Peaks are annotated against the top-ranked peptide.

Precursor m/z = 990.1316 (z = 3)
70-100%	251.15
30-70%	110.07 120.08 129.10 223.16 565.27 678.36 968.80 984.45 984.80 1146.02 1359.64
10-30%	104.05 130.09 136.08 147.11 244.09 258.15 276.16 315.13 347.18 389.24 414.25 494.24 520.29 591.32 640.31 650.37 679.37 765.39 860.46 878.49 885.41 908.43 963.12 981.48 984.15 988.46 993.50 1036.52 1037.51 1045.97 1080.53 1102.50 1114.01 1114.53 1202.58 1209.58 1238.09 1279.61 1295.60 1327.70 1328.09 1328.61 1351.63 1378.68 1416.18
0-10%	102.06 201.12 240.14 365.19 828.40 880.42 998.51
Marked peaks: y1 +K at 147.11 | y2 +E at 276.16 | y3 +L at 389.24 | y4 +M at 520.29 | y5 +A at 591.32 | y8 +DAM at 908.43 | y9 +K at 1036.52 | y11 +NE at 1279.61 | y11²⁺ at 640.31 | y12 +V at 1378.68 | y15²⁺ +M(ox)SF at 880.42 | y17²⁺ +SE at 988.46 | y18²⁺ +D at 1045.97 | y19²⁺ +I at 1102.50 | y20²⁺ +S at 1146.02 | y21²⁺ +I at 1202.58 | y22²⁺ +A at 1238.09 | y24²⁺ +NE at 1359.64 | y25²⁺ +L at 1416.18 | b2 +HL at 251.15 | b3 +N at 365.19 | b4 +E at 494.24 | b5 +A at 565.27 | b6 +I at 678.36 | b7 +S at 765.39 | b8 +I at 878.49 | b9 +D at 993.50 | b10 +S at 1080.53 | b11 +E at 1209.58 | y1-H2O at 129.10 | y1-NH3 at 130.09 | y2-H2O at 258.15 | b3-H2O at 347.18 | b8-H2O at 860.46 | a2 at 223.16 | a6 at 650.37 | precursor-CH4SO³⁺ at 968.80 | precursor-NH3³⁺ at 984.45 | IS internal at 201.12 | NE internal at 244.09 | NEA internal at 315.13 | immonium E at 102.06 | immonium M at 104.05 | immonium H at 110.07 | immonium F at 120.08
Possible sequences:
  HLNEAISIDSEM(ox)SFVNEKDAMAMLEK, probability 0.99
Modifications: oxidation on M12
Chemical formula: C125H202N32O45S3
Calculated mass: 2967.3664 Da
Backbone bonds with an ion: 20 of 25
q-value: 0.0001
Taxon: Methanococcus maripaludis
Observed mass: 2967.373 Da

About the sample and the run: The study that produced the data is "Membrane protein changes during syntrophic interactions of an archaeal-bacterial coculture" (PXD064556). Species listed for the study: Nitratidesulfovibrio vulgaris str. Hildenborough and Methanococcus maripaludis S2. Sample conditions: treatment: monoculture; material: whole cells; medium: CCMA medium, anaerobic, 37 °C; time: stationary phase. Peptides were generated by digestion with trypsin. Instrument: Orbitrap Exploris 480 (fragmentation by HCD).